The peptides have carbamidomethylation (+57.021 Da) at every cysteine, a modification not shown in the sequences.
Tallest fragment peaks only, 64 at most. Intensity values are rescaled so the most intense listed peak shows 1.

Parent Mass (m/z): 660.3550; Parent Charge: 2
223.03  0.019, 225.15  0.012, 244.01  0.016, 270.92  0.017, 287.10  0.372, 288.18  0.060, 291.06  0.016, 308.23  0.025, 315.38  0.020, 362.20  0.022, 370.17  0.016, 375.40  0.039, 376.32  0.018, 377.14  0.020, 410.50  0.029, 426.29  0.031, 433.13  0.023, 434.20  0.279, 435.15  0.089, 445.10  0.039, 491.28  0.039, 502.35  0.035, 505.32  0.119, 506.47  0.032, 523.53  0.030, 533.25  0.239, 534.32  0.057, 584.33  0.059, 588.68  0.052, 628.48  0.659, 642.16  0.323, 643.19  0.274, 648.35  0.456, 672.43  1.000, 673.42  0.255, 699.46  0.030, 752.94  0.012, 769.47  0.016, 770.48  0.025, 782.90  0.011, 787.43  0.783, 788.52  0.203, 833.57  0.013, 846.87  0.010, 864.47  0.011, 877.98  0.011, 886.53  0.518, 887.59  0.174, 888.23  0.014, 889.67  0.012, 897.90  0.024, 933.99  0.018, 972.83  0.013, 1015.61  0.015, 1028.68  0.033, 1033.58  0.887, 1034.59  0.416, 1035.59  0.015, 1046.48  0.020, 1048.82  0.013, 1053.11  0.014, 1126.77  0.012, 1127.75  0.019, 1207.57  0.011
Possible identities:
  [Delta:H(2)C(2)]-IM[Oxidation]FVDPSLTVR (0.90)
PTMs: an acetaldehyde adduct on the N-terminus and oxidation on M2
Error: -0.0 ppm
Matched intensity: 73%
Backbone bonds with an ion: 5 of 10
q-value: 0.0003
Order taken from the database: I1-M2, P6-L8, T9-R11
Ion assignments:
287.10: b_2
375.40: y_3
434.20: b_3
435.15: b_3 iso1
505.32: a_4
533.25: b_4
534.32: b_4 iso1
648.35: b_5
672.43: y_6
673.42: y_6 iso1
770.48: y_7-NH3
787.43: y_7
788.52: y_7 iso1
886.53: y_8
887.59: y_8 iso1
1033.58: y_9
1034.59: y_9 iso1

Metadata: The sample is from Homo sapiens. The study asks how the paralogous pseudokinases NRBP1 and NRBP2 regulate LINE1 retrotransposition. Endogenous NRBP1/2 was immunoprecipitated from MCF-7 cells with an antibody recognising both proteins and compared with a normal rabbit IgG control, in three replicates, to define the interactome. CHAPS lysis, anti-NRBP1/2 or IgG immunoprecipitation on Protein G Dynabeads, 4–12% Bis-Tris gel, in-gel trypsin digestion; nanoLC C18 on LTQ Orbitrap XL (TOP5) or Orbitrap Elite (TOP25), data-dependent acquisition. Conditions of this sample: strain: MCF-7; material: cells; extract: immunoprecipitate, in-gel trypsin digest. Protein cleavage by trypsin. Expect fragment mass errors of up to 0.5 m/z.